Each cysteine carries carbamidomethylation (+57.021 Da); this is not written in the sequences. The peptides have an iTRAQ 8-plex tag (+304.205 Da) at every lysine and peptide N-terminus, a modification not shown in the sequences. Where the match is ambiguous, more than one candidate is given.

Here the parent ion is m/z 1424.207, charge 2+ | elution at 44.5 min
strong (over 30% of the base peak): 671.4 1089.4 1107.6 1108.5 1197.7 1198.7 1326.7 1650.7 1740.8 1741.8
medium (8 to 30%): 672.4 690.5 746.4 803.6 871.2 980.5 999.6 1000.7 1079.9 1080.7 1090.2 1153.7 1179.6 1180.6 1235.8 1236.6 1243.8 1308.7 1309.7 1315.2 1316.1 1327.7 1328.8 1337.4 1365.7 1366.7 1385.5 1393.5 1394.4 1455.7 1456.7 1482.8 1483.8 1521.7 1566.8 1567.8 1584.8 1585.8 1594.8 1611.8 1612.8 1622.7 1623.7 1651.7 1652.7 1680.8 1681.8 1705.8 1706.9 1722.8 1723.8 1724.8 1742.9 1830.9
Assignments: y8 690.5, y9 +L 803.6, y11 +PV 999.6, y13 +PT 1197.7, y14 +E 1326.7, y15 +R 1482.8, y16 +E 1611.8, y17 +E 1740.8, y17^2 871.2, y24^2 1243.8, b4 671.4, b8 1107.6, b9 +E 1236.6, b10 +E 1365.7, b11 +R 1521.7, b12 +E 1650.7, y13-H2O 1179.6, y16-NH3 1594.8, y17-NH3 1723.8, b14-H2O 1830.9, y21^2 or b8-H2O 1089.4, y14-H2O or b23^2 1308.7, b4 iso1 672.4, y11 iso1 1000.7, b8 iso1 1108.5, y13-H2O iso1 1180.6, y13 iso1 1198.7, y14 iso1 1327.7, b10 iso1 1366.7, y15 iso1 1483.8, y16 iso1 1612.8, b12 iso1 1651.7, y17-NH3 iso1 1724.8, y17 iso1 1741.8
Top hit: GPPDFSSDEEREPTPVLGSGASVGR
Match confidence: 0.99
Modifications: only the fixed ones
Theoretical neutral mass: 2846.3989 Da
Matched intensity: 68%
Backbone bonds with an ion: 10 of 24
Order not fixed by the main ion series: P2-D4, F5-D8, P13-T14, P15-V16, G18-R25

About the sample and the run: Taxonomy: Rattus rattus. Sample conditions: material: INS-1E insulinoma cells; strain: INS-1E. Proteins were cut into peptides with trypsin. Spectra were acquired by CID fragmentation; the instrument was LTQ Orbitrap Velos. Expect fragment mass errors of up to 0.5 m/z.